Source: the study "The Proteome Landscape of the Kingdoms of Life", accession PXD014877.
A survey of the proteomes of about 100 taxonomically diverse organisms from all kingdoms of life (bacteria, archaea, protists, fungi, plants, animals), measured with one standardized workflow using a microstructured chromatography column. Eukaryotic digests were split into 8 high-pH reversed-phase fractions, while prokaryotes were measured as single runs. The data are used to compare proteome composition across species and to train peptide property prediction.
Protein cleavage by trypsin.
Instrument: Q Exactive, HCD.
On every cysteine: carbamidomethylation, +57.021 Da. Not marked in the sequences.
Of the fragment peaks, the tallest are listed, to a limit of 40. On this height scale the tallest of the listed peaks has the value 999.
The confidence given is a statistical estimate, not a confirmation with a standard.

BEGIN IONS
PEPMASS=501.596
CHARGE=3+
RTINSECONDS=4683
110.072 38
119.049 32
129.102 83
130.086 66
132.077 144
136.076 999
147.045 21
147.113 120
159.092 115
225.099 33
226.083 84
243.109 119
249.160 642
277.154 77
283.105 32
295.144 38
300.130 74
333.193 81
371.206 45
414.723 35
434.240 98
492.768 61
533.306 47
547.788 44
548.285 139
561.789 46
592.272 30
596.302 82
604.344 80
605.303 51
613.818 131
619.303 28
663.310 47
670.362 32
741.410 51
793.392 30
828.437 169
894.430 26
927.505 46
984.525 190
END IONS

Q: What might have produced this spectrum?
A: YINQGVSHAVTWK
Probability: 99%

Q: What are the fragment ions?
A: 147.113 y1, 333.193 y2, 434.240 y3, 533.306 y4, 604.344 y5, 741.410 y6, 371.206 y6++, 828.437 y7, 414.723 y7++, 927.505 y8, 984.525 y9, 492.768 y9++, 613.818 y11++, 670.362 y12++, 277.154 b2, 129.102 y1-H2O, 130.086 y1-NH3, 547.788 y10-H2O++, 548.285 y10-NH3++, 605.303 y11-NH3++, 249.160 a2, 225.099 int(SH), 243.109 int(NQ), 300.130 int(NQG), 110.072 imm(H), 136.076 imm(Y), 159.092 imm(W)

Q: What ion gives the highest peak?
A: The ion imm(Y) accounts for m/z 136.076: the immonium ion of tyrosine.

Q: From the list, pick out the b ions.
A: b2.